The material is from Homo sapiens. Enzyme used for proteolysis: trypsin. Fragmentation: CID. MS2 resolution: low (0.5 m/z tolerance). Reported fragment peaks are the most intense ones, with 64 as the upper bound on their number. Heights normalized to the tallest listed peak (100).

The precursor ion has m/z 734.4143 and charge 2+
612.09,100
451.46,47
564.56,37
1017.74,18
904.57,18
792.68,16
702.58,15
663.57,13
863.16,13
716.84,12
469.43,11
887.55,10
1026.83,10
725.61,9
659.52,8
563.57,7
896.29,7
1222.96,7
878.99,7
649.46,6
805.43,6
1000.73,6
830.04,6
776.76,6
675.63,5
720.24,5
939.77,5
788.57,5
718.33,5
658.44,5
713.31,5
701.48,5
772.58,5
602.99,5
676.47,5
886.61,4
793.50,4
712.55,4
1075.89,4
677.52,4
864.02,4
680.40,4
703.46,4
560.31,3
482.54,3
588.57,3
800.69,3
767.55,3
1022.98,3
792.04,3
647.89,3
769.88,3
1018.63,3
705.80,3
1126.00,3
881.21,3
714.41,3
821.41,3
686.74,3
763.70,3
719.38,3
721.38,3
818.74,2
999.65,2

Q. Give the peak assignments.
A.
ion	m/z
y1	451.46
y2	564.56
y3	663.57
y4	792.68
y5	939.77
y6	1026.83
y8	1222.96
y8^2	612.09
b6	676.47
b7	805.43
b8	904.57
b9	1017.74
b6-18	658.44
b6-17	659.52
b7-17	788.57
b8-18	886.61
b8-17	887.55
b9-18	999.65
p-18^2	725.61
y4 isotope	793.50
b9 isotope	1018.63

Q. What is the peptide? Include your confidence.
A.
1) NMPVSFEVIK[TMTpro] (0.99)

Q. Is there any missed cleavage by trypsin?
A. There are none.

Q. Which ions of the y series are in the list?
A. y1, y2, y3, y4, y5, y6 and y8.

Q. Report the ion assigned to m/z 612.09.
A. The ion y8^2 gives the peak at m/z 612.09; it corresponds to the last 8 residues (PVSFEVIK), charge 2+.